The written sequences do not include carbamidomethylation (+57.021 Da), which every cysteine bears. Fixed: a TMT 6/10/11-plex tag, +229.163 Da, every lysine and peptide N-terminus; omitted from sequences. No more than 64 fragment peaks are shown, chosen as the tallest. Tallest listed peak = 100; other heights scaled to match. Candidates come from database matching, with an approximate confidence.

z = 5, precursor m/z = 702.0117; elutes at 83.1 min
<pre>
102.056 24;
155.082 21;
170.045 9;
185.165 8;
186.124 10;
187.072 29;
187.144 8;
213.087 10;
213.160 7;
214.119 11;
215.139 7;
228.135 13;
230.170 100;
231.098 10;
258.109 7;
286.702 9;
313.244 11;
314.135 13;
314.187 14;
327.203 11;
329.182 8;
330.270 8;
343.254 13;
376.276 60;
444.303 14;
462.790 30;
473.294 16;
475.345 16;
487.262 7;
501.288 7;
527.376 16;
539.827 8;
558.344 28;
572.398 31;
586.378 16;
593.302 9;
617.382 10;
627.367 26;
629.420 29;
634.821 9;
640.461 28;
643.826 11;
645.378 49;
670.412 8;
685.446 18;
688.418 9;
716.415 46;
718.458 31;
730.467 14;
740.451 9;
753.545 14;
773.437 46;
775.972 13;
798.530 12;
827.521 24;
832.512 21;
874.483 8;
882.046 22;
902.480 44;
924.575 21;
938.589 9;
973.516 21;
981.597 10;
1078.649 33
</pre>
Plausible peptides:
#1 LTNSAGEATETLNVIVLDKPGPPTGPVK | 0.99
PTMs: only the fixed ones | Precursor error: +6.0 ppm | Cleavages seen: 22 of 27 | Protein: Titin (Ttn, A2ASS6) | Position in protein: 24011-24038 | Measured neutral mass: 3505.022 Da
Marked peaks:
102.056,imm. E
155.082,int PG
185.165,int VI-CO
186.124,int NV-CO
187.072,int GE
187.144,int TL-CO
213.087,int TE-H2O
213.160,int VI
214.119,int NV
215.139,int TL
228.135,int LN
230.170,tag ion
231.098,int TE
258.109,int AGE
286.702,y3^2
327.203,int LNV
329.182,int TLN
343.254,b1
376.276,y1
444.303,b2
462.790,y7^2
473.294,int DK
475.345,y2
539.827,y9^2
558.344,b3
572.398,y3
586.378,int LDK
617.382,a4
627.367,b4-H2O
629.420,y4
645.378,b4
685.446,int VLDK
688.418,a5
716.415,b5
718.458,y10^2
730.467,y5
773.437,b6
775.972,y11^2
827.521,y6
832.512,y12^2
874.483,a7
882.046,y13^2
902.480,b7
924.575,y7
938.589,y14^2
973.516,b8
981.597,y8
1078.649,y9

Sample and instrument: Material from Mus musculus was analysed. Gastrocnemius or tibialis anterior lysed in SDC, trypsin digested, TMT 10-plex labeled, high-pH fractionated into 12 fractions; nanoLC (EASY-nLC 1000, C18, 90 min gradient) on Q Exactive HF, HCD. Recorded for this sample: material: skeletal muscle. The protein sample was treated with trypsin for digestion. The experiment used Q Exactive HF as its mass spectrometer.